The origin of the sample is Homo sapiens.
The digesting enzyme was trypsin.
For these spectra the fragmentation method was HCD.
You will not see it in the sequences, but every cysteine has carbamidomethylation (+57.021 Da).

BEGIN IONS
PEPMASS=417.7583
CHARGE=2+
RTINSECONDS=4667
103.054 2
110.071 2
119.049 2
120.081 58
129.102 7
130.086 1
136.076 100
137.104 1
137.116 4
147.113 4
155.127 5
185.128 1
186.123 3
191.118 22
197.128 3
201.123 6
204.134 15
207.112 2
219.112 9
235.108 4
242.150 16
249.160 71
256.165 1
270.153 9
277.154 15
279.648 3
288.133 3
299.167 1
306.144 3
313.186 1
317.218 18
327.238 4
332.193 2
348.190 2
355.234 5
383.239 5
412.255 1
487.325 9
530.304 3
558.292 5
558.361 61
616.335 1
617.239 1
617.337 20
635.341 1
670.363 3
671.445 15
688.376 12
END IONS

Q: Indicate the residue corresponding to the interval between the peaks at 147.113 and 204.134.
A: The gap is 57.021, which matches glycine (G), residue mass 57.021.

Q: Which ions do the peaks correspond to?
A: {"y1 +K": 147.113, "y2 +G": 204.134, "y3 +L": 317.218, "y5 +AV": 487.325, "y6 +A": 558.361, "y7 +L": 671.445, "b2 +YL": 277.154, "b3 +A": 348.190, "y1-H2O": 129.102, "y1-NH3": 130.086, "y2-H2O": 186.123, "a2": 249.160, "internal LA": 185.128, "internal AAV": 242.150, "internal LAA": 256.165, "internal LAAV": 355.234, "immonium Y": 136.076}

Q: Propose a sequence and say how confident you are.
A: YLAAVLGK [almost certain, 99%]

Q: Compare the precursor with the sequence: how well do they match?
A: The theoretical value, m/z 417.7578, yields a relative error of +1.1 ppm.